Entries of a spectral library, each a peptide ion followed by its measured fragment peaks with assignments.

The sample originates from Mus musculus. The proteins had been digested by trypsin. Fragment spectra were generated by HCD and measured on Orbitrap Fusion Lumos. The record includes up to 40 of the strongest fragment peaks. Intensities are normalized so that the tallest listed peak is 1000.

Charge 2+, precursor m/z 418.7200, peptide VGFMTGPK
(120.0807 155) imm F; (129.1025 267) a2; (143.0809 85); (143.1178 176); (147.1130 229) y1; (155.0810 58) int. GP
(157.0972 164) b2; (171.1117 59); (175.1182 133); (178.0527 120); (178.2649 129); (191.0844 86)
(201.1227 73); (208.0097 155); (210.0259 257); (219.1118 73); (235.1183 101); (244.1653 246) y2
(244.2132 114); (249.0975 72); (260.1960 74); (262.2012 123); (301.1868 189) y3; (305.1344 72)
(306.1172 206); (313.2105 133); (333.1802 106); (343.2091 84); (347.9753 83); (375.2856 327)
(391.2071 84); (402.2351 259) y4; (504.2804 86); (533.2760 217) y5; (563.3225 104); (617.3600 124)
(665.3538 60); (680.3414 301) y6; (719.3573 67) y7-H2O; (737.3651 1000) y7
Match confidence: almost certain

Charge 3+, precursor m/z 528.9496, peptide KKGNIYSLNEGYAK
(129.1022 619) b2^2; (136.0761 695) imm Y; (147.1123 282) y1; (178.2562 307); (178.2747 166); (210.0250 203)
(257.1798 244); (330.1958 279); (338.7095 784); (340.1608 152); (422.7163 242); (438.2353 384) y4
(450.7374 248); (465.2470 271); (487.2303 191); (507.2787 357); (514.6284 169); (520.2731 457)
(521.2882 200); (522.7631 182); (541.3492 408) b5; (551.2730 623); (567.2794 263) y5; (586.2934 167)
(586.7896 737); (591.3297 182); (618.3001 160); (644.3066 311); (664.3058 305); (681.3231 713) y6
(701.3274 379); (718.3597 159); (791.4390 259) b7; (794.4060 278) y7; (832.4305 384); (881.4380 1000) y8
(888.9177 151); (929.4793 682); (959.5241 167); (1044.5082 198) y9
Match confidence: almost certain

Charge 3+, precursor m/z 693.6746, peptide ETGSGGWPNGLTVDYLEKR
(129.1022 138); (159.0915 163) imm W; (175.1187 144) y1; (178.2513 125); (178.2699 306); (185.0925 139)
(203.1032 131) a2; (210.0246 222); (212.1027 141) int. PN; (213.0871 112) b2-H2O; (253.0927 162); (269.1240 117) int. PNG
(396.1490 128); (471.1845 141) b6-H2O; (506.2383 241); (537.2454 113); (538.2529 256); (551.7399 168)
(628.2857 266); (629.2783 115); (702.8779 1000) y12^2; (708.4042 195) y5; (719.2870 190); (795.9181 201) y13^2
(823.4346 127) y6; (824.4302 185) y14^2; (832.3810 110); (844.4464 188); (845.4629 135); (852.9456 143) y15^2
(915.0051 143); (922.5022 169) y7; (961.4120 138); (1011.4717 124); (1023.5479 407) y8; (1083.5312 120)
(1102.4808 224); (1193.6460 160) y10; (1404.7321 178) y12; (1405.7552 114)
Match confidence: almost certain